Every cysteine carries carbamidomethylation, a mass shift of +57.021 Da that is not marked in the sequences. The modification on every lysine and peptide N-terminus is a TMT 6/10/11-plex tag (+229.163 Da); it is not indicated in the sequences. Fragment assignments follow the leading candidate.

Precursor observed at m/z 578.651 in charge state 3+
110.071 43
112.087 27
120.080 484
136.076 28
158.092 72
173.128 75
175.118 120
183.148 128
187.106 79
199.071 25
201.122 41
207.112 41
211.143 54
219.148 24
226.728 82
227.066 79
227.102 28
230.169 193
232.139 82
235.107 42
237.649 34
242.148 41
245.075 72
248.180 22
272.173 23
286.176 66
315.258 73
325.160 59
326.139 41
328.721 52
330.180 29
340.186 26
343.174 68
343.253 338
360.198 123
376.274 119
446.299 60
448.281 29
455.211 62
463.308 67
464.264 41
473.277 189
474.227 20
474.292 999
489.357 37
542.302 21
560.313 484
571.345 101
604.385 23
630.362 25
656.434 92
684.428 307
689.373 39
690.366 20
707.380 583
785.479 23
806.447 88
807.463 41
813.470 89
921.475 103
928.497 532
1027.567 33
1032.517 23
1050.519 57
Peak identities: 175.118 y1 +R | 232.139 y2 +G | 360.198 y3 +Q | 473.277 y4 +I | 560.313 y5 +S | 707.380 y6 +F | 806.447 y7 +V | 921.475 y8 +D | 1050.519 y9 +E | 343.253 b1 +L | 474.292 b2 +M | 571.345 b3 +P | 684.428 b4 +I | 813.470 b5 +E | 928.497 b6 +D | 1027.567 b7 +V | 158.092 y1-NH3 | 343.174 y3-NH3 | 542.302 y5-H2O | 689.373 y6-H2O | 315.258 a1 | 446.299 a2 | 656.434 a4 | 785.479 a5 | 173.128 SI-CO internal | 183.148 PI-CO internal | 201.122 SI internal | 207.112 FS-CO internal | 211.143 PI internal | 227.066 ED-H2O internal | 235.107 FS internal | 242.148 IQ internal | 245.075 ED internal | 340.186 PIE internal | 455.211 PIED internal | 112.087 imm. R-NH3 | 120.080 imm. F | 230.169 tag ion | 690.366 y6-H2O iso1 | 807.463 y7 iso1
Sequences that fit:
* LMPIEDVFSIQGR (very high, 99%)
Mods: only the fixed ones
Bonds covered: 12 of 12
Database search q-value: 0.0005
Neutral mass: 1732.931 Da
Cleavage: one end was not made by the enzyme
Residues whose order the peaks leave open: none

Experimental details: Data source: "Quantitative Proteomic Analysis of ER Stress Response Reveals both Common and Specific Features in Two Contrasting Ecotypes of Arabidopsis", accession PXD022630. In terms of species, the sample is from Arabidopsis thaliana. The sample: material: whole seedlings. The proteins had been digested by trypsin. Acquisition: HCD on Q Exactive.